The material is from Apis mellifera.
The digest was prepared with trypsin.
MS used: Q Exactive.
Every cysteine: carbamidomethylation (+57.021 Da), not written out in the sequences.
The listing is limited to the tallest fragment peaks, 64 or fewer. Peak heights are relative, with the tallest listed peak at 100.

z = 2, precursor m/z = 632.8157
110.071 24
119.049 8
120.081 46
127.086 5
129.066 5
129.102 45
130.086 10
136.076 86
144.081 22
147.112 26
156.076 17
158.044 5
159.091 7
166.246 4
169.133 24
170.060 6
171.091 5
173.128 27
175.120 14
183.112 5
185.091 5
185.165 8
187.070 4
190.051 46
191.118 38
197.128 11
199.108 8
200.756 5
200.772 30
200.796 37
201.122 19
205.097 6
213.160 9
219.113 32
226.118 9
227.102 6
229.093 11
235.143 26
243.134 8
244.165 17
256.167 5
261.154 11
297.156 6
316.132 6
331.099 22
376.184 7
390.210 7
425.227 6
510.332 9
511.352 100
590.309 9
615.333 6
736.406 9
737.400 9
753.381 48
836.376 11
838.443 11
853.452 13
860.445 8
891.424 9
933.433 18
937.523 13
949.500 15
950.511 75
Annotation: 147.112 y1 +K, 261.154 y2 +N, 376.184 y3 +D, 836.376 y7, 933.433 y8 +P, 219.113 b2 +AF, 129.102 y1-H2O, 130.086 y1-NH3, 191.118 a2, 120.081 Imm-F
Best match: AFLPSMLEDNK [0.99]
Calculated mass: 1263.6169 Da | Bonds covered: 6 of 10 | Observed mass: 1263.617 Da | Residues the ladder does not order: A1-F2, S5-E8